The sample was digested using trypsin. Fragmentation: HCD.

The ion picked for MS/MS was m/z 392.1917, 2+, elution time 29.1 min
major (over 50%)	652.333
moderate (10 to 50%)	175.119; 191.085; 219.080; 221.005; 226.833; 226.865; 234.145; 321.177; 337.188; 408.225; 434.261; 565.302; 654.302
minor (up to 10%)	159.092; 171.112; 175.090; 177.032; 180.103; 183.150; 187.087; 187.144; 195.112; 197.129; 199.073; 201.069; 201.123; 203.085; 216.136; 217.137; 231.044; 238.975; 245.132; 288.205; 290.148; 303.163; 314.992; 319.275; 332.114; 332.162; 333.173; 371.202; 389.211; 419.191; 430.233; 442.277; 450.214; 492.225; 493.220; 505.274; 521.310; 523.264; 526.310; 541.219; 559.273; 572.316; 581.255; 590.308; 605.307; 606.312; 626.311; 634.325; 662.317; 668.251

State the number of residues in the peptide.
It contains 7 residues.

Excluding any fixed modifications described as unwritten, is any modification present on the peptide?
No modifications to list.

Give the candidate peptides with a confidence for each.
MSMISSK (0.99)

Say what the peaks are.
- y2, 234.145
- y3, 321.177
- y4, 434.261
- y5, 565.302
- y6, 652.333
- b2, 219.080
- y2-H2O, 216.136
- y3-H2O, 303.163
- y6-H2O, 634.325
- b2-H2O, 201.069
- a2, 191.085
- int. IS, 201.123
- int. MI-CO, 217.137
- int. MI, 245.132
- int. SMI, 332.162

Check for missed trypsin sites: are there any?
None present.

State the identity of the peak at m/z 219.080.
The peak at m/z 219.080 is the ion b2, which here means the first 2 residues (MS), charge 1+.